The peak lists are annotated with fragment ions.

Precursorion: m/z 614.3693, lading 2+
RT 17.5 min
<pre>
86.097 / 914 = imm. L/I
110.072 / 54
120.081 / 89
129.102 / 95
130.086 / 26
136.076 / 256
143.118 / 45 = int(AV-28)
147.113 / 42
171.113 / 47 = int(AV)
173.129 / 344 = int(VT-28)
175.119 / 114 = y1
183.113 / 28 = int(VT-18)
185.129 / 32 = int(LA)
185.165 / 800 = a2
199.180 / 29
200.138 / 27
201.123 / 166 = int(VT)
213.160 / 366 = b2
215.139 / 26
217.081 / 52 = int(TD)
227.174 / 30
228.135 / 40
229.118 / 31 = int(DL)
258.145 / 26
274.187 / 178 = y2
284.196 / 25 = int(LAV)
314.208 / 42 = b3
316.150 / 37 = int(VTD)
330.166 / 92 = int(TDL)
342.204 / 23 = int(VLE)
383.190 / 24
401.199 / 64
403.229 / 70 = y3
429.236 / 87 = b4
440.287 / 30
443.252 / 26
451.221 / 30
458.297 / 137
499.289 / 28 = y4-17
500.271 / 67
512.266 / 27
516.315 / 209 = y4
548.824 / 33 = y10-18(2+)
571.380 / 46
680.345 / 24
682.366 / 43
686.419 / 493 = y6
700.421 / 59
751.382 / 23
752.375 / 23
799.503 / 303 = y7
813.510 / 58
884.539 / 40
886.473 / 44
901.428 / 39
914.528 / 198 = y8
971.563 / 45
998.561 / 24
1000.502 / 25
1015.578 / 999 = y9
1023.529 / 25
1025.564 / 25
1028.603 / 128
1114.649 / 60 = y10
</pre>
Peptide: IVTDLAVLEVR
Reliability: very strong, 99%
Next best: none
Modified residues: none | Theoretical neutral mass: 1226.7234 Da | Precursor mass error: +0.5 ppm | Bonds covered: 9 of 10 | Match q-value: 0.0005 | Observed mass: 1226.724 Da | Residues the ladder does not order: A6-V7

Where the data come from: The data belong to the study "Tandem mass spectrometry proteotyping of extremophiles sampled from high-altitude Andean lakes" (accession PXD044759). Environmental isolates cultivated from high-altitude Andean lakes were identified by tandem mass spectrometry proteotyping and compared with 16S rRNA gene sequencing. This dataset holds the shotgun proteome of isolate SS13, a potential new genus related to Chromatiaceae/Alteromonadaceae, searched against a Rheinheimera pan-proteome and its own genome-derived database. Sample conditions: organism: unclassified Chromatiaceae bacterium; strain: isolate SS13; material: cells. Digestion of the proteins employed trypsin. Acquisition instrument: Q Exactive HF.